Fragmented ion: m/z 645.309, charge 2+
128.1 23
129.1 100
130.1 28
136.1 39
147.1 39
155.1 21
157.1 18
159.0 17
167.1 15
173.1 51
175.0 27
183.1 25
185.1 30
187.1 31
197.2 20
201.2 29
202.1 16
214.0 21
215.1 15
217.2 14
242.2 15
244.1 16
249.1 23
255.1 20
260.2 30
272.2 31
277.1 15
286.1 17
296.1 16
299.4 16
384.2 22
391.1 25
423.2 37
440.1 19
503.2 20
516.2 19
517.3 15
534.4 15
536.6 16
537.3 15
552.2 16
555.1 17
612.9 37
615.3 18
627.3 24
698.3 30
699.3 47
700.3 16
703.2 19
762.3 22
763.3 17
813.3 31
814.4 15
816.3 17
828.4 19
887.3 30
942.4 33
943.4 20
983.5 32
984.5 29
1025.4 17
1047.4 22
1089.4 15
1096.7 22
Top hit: VTM(ox)NEFEYLK (high, 99%)
Modifications: oxidation on M3
Chemical formula: C58H88N12O19S
Calculated mass: 1288.6009 Da
Share of listed intensity explained: 34%
From protein: RAC-alpha serine/threonine-protein kinase (Akt1, P47196)
Protein positions: 145-154
Measured neutral mass: 1288.603 Da
Residues the ladder does not order: V1-T2
Fragment ions: 147.1 = y1+; 260.2 = y2+; 423.2 = y3+; 552.2 = y4+; 699.3 = y5+; 828.4 = y6+; 942.4 = y7+; 1089.4 = y8+; 201.2 = b2+; 129.1 = y1-H2O+; 242.2 = y2-H2O+; 183.1 = b2-H2O+; 173.1 = a2+; 136.1 = immonium Y; 700.3 = y5+ isotope; 943.4 = y7+ isotope

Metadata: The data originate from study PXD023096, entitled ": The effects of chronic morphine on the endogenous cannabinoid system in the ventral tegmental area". Source species: Rattus norvegicus. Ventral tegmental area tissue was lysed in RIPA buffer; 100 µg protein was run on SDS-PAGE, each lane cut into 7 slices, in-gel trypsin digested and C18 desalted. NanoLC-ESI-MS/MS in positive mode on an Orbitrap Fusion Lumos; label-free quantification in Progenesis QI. Experimental condition: strain: Sprague Dawley; material: ventral tegmental area tissue; extract: RIPA lysate, SDS-PAGE in-gel trypsin digest. Spectrometer: Orbitrap Fusion Lumos. Low-resolution MS/MS; allow 0.5 m/z on fragment masses.